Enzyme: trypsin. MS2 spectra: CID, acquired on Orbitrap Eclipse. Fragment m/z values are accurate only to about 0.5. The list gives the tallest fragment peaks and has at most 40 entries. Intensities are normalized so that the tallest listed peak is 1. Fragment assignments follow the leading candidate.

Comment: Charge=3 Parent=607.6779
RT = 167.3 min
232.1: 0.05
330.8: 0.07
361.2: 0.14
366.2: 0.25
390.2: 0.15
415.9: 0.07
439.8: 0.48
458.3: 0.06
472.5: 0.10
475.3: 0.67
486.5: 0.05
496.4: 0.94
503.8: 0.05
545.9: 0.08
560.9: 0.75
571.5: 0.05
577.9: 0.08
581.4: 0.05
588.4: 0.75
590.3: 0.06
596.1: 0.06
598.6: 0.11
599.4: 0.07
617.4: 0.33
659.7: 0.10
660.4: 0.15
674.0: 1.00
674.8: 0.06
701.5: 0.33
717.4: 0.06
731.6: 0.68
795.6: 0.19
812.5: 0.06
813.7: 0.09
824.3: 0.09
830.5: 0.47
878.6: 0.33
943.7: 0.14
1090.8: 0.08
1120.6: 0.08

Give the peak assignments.
- y2, 232.1
- y3, 361.2
- y4, 475.3
- y5, 588.4
- y6, 701.5
- y7, 830.5
- y7++, 415.9
- y8, 943.7
- y9, 1090.8
- y9++, 545.9
- y10++, 581.4
- b4, 660.4
- b4++, 330.8
- b5, 731.6
- b5++, 366.2
- b6, 878.6
- b6++, 439.8
- b7++, 496.4
- b8, 1120.6
- b8++, 560.9
- b9++, 617.4
- b10++, 674.0
- b12++, 795.6
- b13++, 824.3
- y4-NH3, 458.3
- y5-NH3, 571.5
- y7-H2O, 812.5
- y8++ or b2-H2O, 472.5

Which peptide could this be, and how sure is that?
[TMTpro]-NAGLAFIELINEGR [99%]